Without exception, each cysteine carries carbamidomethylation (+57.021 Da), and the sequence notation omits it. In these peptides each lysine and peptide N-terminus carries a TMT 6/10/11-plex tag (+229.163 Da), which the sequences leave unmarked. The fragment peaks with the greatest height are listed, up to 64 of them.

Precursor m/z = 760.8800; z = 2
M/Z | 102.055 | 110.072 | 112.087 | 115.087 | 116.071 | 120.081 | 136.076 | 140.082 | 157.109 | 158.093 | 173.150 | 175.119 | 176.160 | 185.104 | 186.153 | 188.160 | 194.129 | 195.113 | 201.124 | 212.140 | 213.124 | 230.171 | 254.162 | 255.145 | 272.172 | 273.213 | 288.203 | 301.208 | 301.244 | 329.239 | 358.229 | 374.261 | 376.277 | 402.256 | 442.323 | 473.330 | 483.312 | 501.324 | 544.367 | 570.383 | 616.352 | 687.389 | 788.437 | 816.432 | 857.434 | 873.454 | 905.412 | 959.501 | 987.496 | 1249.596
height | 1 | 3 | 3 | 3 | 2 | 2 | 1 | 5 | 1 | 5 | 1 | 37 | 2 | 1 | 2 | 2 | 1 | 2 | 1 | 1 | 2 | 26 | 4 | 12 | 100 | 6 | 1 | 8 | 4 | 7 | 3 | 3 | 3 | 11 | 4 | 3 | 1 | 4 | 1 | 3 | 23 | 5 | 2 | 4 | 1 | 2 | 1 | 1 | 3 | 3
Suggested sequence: ATVDAEGNFDPR (prob. 0.99)
Modifications: only the fixed ones | Calculated mass: 1519.7470 Da | Mass error: -1.0 ppm | Intensity explained: 84% | Cleavages seen: 10 of 11 | Taxon: Mus musculus | Neutral mass: 1519.745 Da | Residues whose order the peaks leave open: F9-D10
Matched peaks: imm. E at 102.055, imm. R-NH3 at 112.087, imm. F at 120.081, y1-H2O at 157.109, y1-NH3 at 158.093, y1 at 175.119, internal-TV at 201.124, intact tag at 230.171, y2-H2O at 254.162, y2-NH3 at 255.145, y2 at 272.172, a1 at 273.213, b1 at 301.208, a2 at 374.261, b2 at 402.256, a3 at 473.330, b3-H2O at 483.312, b3 at 501.324, b4 at 616.352, b5 at 687.389, a6 at 788.437, b6 at 816.432, b7 at 873.454, y8 at 905.412, a8 at 959.501, b8 at 987.496, b10 at 1249.596

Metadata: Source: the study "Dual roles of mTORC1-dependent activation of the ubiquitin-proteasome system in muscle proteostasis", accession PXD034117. Biological source: Mus musculus. Experimental condition: material: skeletal muscle. The digesting enzyme was trypsin. Measured on Q Exactive HF.